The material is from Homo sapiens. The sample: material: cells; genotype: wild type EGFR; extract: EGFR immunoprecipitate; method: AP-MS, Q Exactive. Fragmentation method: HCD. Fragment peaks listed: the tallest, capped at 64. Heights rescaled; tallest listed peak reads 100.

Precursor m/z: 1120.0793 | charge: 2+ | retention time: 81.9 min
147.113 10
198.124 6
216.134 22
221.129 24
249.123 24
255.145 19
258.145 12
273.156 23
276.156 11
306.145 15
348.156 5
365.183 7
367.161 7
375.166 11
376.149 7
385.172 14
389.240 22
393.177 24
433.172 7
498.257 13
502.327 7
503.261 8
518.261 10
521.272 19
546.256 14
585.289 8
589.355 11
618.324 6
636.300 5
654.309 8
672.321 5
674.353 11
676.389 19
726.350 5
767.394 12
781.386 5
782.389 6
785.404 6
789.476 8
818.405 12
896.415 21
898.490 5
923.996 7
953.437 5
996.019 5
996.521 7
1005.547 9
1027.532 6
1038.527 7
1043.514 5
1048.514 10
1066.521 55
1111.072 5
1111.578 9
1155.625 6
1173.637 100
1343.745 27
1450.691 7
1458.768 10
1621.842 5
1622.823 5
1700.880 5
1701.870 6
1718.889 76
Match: TFGSKPYDGIPASEISSILEK - 99%
PTMs: none | Calculated monoisotopic mass: 2238.1420 Da | Explained intensity: 88% | From protein: Epidermal growth factor receptor (EGFR, P00533) | Taxon: Homo sapiens | Residues whose order the peaks leave open: T1-F2, P11-A12, S13-E14
Annotation: y11 = 1173.637, y16 = 1718.889, b10 = 1066.521, y13 = 1343.745, b4 = 393.177, b2 = 249.123, a2 = 221.129, GSK internal = 273.156, SK internal = 216.134, y3 = 389.240, b8 = 896.415, GSK-H2O internal = 255.145, y6 = 676.389, b5 = 521.272, b3 = 306.145, PYDGI internal = 546.256, PASE internal = 385.172, PASEI internal = 498.257, y2-H2O = 258.145, b4-H2O = 375.166, y5 = 589.355, y2 = 276.156, b10-H2O = 1048.514, y14 = 1458.768, y1 = 147.113, y9 = 1005.547, p-H2O++ M+1 = 1111.578, y7 = 789.476, b5-H2O = 503.261, PASEIS internal = 585.289, PYDG internal = 433.172, PYD internal = 376.149, a10 = 1038.527, y4 = 502.327, b14 = 1450.691, y19++ M+1 = 996.521, y17++ = 923.996, a4 = 365.183, b15++ = 782.389, y16-NH3 = 1701.870, y11-H2O = 1155.625, b6 = 618.324, SK-H2O internal = 198.124, p-H2O++ = 1111.072, y16-H2O = 1700.880, b7 = 781.386, y19++ = 996.019, b9 = 953.437, y15 = 1621.842